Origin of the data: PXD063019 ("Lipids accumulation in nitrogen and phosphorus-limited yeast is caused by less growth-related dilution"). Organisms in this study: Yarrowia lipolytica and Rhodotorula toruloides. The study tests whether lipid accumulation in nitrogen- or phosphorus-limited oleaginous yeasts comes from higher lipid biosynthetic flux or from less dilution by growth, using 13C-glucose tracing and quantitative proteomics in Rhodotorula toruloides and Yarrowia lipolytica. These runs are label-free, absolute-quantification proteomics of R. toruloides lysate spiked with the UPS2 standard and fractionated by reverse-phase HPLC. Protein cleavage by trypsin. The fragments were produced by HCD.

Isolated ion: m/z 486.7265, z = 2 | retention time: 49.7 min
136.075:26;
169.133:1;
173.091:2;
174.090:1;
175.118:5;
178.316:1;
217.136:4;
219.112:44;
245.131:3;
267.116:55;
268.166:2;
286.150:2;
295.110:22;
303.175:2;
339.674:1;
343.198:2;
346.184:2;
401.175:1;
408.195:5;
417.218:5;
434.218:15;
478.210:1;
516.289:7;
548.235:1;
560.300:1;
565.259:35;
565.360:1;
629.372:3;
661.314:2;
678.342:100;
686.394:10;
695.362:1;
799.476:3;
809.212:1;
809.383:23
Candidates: {"YMLMMQR": "near certain, 99%"}
Error: -0.7 ppm
Intensity explained: 77%
Bonds covered: 6 of 6
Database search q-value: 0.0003
Measured neutral mass: 971.438 Da
Residues the ladder does not order: none
Peak labels: y1+ at 175.12, y2+ at 303.18, y3+ at 434.22, y4+ at 565.26, y5+ at 678.34, y5++ at 339.67, y6+ at 809.38, b2+ at 295.11, b3+ at 408.20, y2-NH3+ at 286.15, y4-NH3+ at 548.24, y5-NH3+ at 661.31, a2+ at 267.12, parent-NH3++ at 478.21, internal-ML-CO at 217.14, internal-ML at 245.13, imm Y at 136.08